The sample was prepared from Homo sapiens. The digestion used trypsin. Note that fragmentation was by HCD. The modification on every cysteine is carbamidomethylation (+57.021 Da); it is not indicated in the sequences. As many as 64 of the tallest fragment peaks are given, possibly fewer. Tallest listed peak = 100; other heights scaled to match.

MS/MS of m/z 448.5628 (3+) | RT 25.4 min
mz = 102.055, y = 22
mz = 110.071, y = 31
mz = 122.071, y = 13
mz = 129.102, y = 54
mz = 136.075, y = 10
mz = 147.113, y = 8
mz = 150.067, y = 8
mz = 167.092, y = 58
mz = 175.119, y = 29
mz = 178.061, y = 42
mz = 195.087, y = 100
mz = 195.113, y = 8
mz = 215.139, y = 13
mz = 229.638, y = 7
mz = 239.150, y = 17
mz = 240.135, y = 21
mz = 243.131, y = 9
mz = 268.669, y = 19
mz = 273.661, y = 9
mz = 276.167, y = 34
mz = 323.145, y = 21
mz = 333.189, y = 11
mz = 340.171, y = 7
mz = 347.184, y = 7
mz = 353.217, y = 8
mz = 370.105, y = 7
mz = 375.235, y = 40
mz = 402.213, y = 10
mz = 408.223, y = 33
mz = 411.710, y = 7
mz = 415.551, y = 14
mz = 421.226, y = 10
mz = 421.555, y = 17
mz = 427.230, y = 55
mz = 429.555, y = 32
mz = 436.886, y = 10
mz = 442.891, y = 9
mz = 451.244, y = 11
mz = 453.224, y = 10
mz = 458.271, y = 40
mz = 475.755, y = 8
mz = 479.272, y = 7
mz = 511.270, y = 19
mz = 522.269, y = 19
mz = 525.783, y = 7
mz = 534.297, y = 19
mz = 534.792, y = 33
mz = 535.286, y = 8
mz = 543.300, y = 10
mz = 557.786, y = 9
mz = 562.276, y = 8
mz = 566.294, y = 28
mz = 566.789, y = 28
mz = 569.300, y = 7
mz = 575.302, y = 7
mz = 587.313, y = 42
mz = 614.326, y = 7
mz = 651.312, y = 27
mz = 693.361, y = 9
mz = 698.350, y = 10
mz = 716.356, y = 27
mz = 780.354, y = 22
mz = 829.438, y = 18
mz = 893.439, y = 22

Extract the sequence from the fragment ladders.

A neutral mass of 1342.667 Da follows from the precursor at m/z 448.5628 with charge 3+.

y-ion ladder, read starting at the C-terminus, from H2O plus a proton (19.018):
y1 175.119: +156.101 = R
y2 276.167: +101.048 = T
y3 375.235: +99.068 = V
y4 522.269: +147.034 = M(+15.99)
y5 651.312: +129.043 = E
y6 780.354: +129.042 = E
y7 893.439: +113.085 = L/I
The gap from the last y ion to the whole peptide (MH+) is 450.23, which corresponds to an open gap

The b-ion series, read from the N-terminus, with a start of 1.007 (one proton):
b2 195.087: +194.080 = a gap (could be G + H, in either order)
b3 323.145: +128.058 = Q
b4 451.244: +128.099 = K
b6 693.361: +242.117 = a gap (could be E + L/I, or N + Q, in either order)

That gives [194.080 Da]QKLEEM(ox)VTR; these steps do not settle the rest. L stands for leucine or isoleucine, which have the same mass.

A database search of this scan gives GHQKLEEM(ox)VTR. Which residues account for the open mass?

GH accounts for the 194.080 gap (calc. 194.080).
Its calculated mass is 1342.666 Da, and the precursor gives 1342.667.

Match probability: 0.99
Marked peaks: 102.06 = immonium E; 110.07 = immonium H; 167.09 = a2; 175.12 = y1; 195.09 = b2; 215.14 = LE-CO internal; 243.13 = LE internal; 273.66 = b5-H2O++; 276.17 = y2; 323.15 = b3; 347.18 = b6++; 375.24 = y3; 411.71 = b7++; 427.23 = prec-CH4SO+++; 429.56 = y10+++; 442.89 = prec-NH3+++; 451.24 = b4; 458.27 = y4-CH4SO; 479.27 = y8-CH4SO++; 511.27 = y8++; 522.27 = y4; 543.30 = y9-CH4SO++; 566.29 = y9-H2O++; 566.79 = y9-NH3++; 575.30 = y9++; 587.31 = y5-CH4SO; 651.31 = y5; 693.36 = b6; 716.36 = y6-CH4SO; 780.35 = y6; 829.44 = y7-CH4SO; 893.44 = y7